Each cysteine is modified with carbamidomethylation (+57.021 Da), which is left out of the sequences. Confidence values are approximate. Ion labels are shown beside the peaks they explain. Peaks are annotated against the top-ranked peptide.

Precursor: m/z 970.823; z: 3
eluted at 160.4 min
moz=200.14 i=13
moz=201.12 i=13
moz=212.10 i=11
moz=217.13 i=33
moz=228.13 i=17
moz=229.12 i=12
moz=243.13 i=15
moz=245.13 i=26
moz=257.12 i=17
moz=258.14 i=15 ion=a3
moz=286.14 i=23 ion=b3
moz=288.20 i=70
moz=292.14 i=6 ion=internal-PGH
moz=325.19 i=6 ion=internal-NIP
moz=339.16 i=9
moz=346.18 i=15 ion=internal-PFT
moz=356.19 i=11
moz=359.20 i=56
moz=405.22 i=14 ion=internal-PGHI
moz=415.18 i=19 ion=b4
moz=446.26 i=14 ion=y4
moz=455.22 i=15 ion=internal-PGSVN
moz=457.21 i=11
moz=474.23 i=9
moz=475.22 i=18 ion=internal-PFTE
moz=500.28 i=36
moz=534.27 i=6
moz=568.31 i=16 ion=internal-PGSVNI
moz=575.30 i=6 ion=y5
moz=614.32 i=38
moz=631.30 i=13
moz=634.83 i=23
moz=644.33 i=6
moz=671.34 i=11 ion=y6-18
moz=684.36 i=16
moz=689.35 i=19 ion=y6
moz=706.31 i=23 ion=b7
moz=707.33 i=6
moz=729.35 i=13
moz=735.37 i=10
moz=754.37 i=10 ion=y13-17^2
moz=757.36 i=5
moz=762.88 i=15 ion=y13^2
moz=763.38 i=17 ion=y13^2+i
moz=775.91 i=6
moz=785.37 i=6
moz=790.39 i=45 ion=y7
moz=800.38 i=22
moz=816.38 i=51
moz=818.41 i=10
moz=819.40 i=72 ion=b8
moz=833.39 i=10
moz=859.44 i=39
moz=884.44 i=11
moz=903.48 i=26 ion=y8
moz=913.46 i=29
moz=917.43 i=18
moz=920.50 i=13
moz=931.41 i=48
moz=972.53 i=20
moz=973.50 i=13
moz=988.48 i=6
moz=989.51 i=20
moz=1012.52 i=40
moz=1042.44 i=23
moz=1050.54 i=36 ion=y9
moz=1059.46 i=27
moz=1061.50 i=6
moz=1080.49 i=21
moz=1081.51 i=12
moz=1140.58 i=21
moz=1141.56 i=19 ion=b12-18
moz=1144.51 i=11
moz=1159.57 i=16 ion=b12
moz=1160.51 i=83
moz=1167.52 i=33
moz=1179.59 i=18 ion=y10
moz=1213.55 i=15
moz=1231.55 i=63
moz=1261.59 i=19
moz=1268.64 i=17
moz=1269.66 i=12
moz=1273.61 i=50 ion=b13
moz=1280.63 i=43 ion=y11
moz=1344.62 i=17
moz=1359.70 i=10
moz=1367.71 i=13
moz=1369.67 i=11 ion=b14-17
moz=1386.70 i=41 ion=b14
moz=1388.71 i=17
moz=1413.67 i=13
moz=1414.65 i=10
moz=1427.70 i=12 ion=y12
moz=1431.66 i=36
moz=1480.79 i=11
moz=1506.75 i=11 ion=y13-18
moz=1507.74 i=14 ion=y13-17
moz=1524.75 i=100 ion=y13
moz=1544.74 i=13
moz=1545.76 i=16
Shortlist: {"DGIEPGHIPGSVNIPFTEFLTNEGLEK": "secure, 99%"}
Theoretical neutral mass: 2909.4447 Da
Share of listed intensity explained: 36%
Bond coverage: 16 of 26
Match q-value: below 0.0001
Source protein: 3-mercaptopyruvate sulfurtransferase (Mpst, Q99J99)
Protein positions: 198-224
Neutral mass: 2909.447 Da
Residues whose order the peaks leave open: D1-I3, P5-H7, P9-V12, G24-K27

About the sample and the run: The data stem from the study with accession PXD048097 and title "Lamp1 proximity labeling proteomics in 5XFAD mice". Sample: Mus musculus. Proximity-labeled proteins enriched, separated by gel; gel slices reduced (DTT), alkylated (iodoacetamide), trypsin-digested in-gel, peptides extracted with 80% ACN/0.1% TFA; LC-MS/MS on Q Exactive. The digest was prepared with trypsin. Setup: Q Exactive, HCD.